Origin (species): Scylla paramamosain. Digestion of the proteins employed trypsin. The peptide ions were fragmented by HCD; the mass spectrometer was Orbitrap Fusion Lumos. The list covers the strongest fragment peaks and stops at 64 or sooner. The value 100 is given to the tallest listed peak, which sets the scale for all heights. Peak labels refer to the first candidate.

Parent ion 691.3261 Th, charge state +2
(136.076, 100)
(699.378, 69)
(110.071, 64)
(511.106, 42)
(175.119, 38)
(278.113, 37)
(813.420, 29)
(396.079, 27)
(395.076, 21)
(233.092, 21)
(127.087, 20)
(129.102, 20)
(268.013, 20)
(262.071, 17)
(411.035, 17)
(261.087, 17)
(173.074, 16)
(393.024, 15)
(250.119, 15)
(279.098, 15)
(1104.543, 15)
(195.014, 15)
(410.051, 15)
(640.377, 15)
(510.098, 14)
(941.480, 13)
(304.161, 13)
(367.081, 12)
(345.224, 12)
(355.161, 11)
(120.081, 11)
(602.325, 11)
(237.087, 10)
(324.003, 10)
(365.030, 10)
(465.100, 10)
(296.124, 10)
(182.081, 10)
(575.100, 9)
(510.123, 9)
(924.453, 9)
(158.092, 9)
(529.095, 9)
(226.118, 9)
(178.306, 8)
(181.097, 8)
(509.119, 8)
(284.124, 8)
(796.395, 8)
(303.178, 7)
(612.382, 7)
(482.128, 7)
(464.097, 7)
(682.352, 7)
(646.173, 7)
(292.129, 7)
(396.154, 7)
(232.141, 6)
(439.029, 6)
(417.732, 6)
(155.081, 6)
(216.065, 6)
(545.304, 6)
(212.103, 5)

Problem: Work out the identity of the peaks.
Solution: 175.119 y1; 232.141 y2; 345.224 y3; 545.304 y5; 602.325 y6; 699.378 y7; 813.420 y8; 941.480 y9; 1104.543 y10; 278.113 b2; 158.092 y1-NH3; 682.352 y7-NH3; 796.395 y8-NH3; 924.453 y9-NH3; 261.087 b2-NH3; 250.119 a2; 226.118 PGA internal; 355.161 PGAE internal; 136.076 Y immonium

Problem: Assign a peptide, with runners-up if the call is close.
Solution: YNYQNPGAELGR
P(correct): 0.99
Other possibilities: none found

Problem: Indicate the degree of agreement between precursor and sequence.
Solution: The calculated m/z comes out at 691.3284, for an error of -3.3 ppm.

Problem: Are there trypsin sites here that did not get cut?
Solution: Missed cleavages: none.